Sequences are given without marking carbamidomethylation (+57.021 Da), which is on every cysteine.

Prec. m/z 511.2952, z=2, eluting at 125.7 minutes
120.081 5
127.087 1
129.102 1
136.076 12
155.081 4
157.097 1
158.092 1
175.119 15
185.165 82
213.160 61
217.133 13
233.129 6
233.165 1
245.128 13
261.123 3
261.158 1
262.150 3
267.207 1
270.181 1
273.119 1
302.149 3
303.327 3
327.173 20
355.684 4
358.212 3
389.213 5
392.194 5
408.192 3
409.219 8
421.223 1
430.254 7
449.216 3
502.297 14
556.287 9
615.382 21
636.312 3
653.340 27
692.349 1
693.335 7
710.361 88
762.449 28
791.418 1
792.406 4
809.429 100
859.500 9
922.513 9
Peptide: VLVGPFFSR - very strong, 99%
Mods: none
Theoretical neutral mass: 1020.5757 Da
Precursor mass error: +0.2 ppm
Matched intensity: 80%
Cleavages seen: 8 of 8
Peak labels: imm. F 120.08, internal GP-CO 127.09, internal VG-CO 129.10, internal GP 155.08, internal VG 157.10, y_1-NH3 158.09, y_1 175.12, a_2 185.17, b_2 213.16, internal PF-CO 217.13, internal PF 245.13, y_2 262.15, internal LVG 270.18, internal GPF 302.15, y_5++ 327.17, y_6++ 355.68, y_3-NH3 392.19, y_3 409.22, internal GPFF 449.22, y_4 556.29, y_5-NH3 636.31, y_5 653.34, y_6-H2O 692.35, y_6-NH3 693.34, y_6 710.36, y_7-H2O 791.42, y_7-NH3 792.41, y_7 809.43, y_8 922.51

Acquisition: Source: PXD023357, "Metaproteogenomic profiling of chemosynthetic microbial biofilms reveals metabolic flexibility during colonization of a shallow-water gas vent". Conditions of this sample: organism: microbial mat metagenome (Epsilon- and Gammaproteobacteria); material: filamentous microbial biofilm; setting: shallow-water marine gas vent, about 3 m depth; extract: total protein, Laemmli buffer and urea, in-gel trypsin digest; method: label-free nanoLC-MS/MS, C18, Q Exactive HF, data-dependent acquisition. Peptides were generated by digestion with trypsin.